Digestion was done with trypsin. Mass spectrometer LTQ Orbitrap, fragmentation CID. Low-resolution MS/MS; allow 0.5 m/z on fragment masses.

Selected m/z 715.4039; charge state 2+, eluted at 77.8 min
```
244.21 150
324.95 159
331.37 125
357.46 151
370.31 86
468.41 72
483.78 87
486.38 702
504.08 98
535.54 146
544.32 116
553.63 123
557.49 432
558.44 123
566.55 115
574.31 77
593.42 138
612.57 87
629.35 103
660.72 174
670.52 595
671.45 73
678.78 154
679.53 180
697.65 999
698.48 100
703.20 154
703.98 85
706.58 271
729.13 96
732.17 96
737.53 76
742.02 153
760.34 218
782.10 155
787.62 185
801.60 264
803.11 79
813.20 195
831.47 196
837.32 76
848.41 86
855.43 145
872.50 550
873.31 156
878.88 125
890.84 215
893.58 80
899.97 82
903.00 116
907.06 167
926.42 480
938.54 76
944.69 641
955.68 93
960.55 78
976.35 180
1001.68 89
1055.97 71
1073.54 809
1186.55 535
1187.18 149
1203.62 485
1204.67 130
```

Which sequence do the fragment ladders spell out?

A precursor at m/z 715.4039 with charge 2+ means a neutral mass of 1428.793 Da.

The y series is read from the C-terminus and starts from water plus a proton (19.018):
y2 244.21: +225.19 = tentatively K/Q + P, order unknown
y3 357.46: +113.25 = L/I
y4 486.38: +128.92 = E
y5 557.49: +71.11 = A
y6 670.52: +113.03 = L/I
y7 801.60: +131.08 = M
y8 872.50: +70.90 = A
y9 1001.68: +129.18 = E
y11 1203.62: +201.94 = tentatively A + M, or D + S, or T + T, order unknown
From the end of the y ladder to the whole peptide (MH+): 226.18 = tentatively E + P, or L/I + L/I, order unknown

b fragments, read from the N-terminus, starting with one proton (1.007):
b ion 629.35: +628.34 = an unresolved gap
b ion 760.34: +130.99 = M
b ion 944.69: +184.35 = tentatively A + L/I, or P + S, order unknown
b ion 1073.54: +128.85 = E
b ion 1186.55: +113.01 = L/I
From the end of the b ladder to the whole peptide (MH+, less water): 225.24 = tentatively K/Q + P, order unknown

Partial sequence: <226.18><201.94>EAMLAEL<225.19>. Leu and Ile weigh the same, so both are written L.

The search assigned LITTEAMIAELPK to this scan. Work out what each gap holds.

Gap 226.18 -> LI (226.168)
Gap 201.94 -> TT (202.095)
Gap 225.19 -> PK (225.148)
Its calculated mass is 1428.790 Da, and the precursor gives 1428.793.

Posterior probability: 0.99
Fragment matches: 244.21 -> y_2, 357.46 -> y_3, 486.38 -> y_4, 557.49 -> y_5, 670.52 -> y_6, 801.60 -> y_7, 872.50 -> y_8, 1001.68 -> y_9, 1203.62 -> y_11, 629.35 -> b_6, 760.34 -> b_7, 944.69 -> b_9, 1073.54 -> b_10, 1186.55 -> b_11, 468.41 -> y_4-H2O, 926.42 -> b_9-H2O, 855.43 -> b_8-H2O or y_8-NH3, 706.58 -> p-H2O²⁺, 671.45 -> y_6 13C, 873.31 -> y_8 13C, 1204.67 -> y_11 13C